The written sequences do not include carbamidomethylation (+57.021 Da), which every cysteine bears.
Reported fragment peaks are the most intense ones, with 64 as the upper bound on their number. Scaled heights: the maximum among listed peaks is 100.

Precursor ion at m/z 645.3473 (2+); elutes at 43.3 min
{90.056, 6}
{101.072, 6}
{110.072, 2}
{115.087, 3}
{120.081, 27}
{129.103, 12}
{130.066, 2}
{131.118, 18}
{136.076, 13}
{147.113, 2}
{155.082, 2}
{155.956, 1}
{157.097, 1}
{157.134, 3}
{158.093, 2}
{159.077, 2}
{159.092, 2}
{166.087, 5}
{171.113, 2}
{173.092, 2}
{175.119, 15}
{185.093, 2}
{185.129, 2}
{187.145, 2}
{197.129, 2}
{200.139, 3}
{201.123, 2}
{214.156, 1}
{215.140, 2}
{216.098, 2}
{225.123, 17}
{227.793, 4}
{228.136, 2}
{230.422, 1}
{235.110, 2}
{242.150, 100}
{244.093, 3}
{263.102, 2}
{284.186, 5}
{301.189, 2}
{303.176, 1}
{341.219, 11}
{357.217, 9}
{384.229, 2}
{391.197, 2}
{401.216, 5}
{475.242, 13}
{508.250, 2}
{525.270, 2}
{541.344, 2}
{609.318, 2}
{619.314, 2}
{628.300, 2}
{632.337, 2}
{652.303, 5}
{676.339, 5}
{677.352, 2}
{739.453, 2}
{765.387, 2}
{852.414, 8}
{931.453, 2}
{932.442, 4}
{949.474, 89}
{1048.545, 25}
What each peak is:
101.07 imm Q
120.08 imm F
157.10 internal-PS-CO
158.09 y1-NH3
175.12 y1
185.09 internal-PS
197.13 internal-VP
200.14 internal-QV-CO
201.12 internal-SL
214.16 a2
225.12 b2-NH3
228.14 internal-QV
235.11 internal-FS
242.15 b2
341.22 b3
391.20 y3
475.24 y8++
652.30 y5
765.39 y6
852.41 y7
931.45 y8-H2O
932.44 y8-NH3
949.47 y8
1048.55 y9
Proposed peptides:
1. IQVPSLNFSER - 99%
Mods: none
Elemental formula: C57H92N16O18
Precursor error: +1.9 ppm
Explained intensity: 71%
Backbone bonds with an ion: 7 of 10
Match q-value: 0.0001
Source protein: Acetyltransferase, GNAT family (MXAN_5851, Q1D035)
Residues: 148-158
Residues whose order the peaks leave open: I1-Q2, N7-F8, S9-E10

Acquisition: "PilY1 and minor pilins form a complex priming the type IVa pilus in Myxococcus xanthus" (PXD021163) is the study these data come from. Organism: Myxococcus xanthus DK 1622. Sample conditions: strain: DK1622 derivative. Protease for the digest: trypsin. Run on Q Exactive.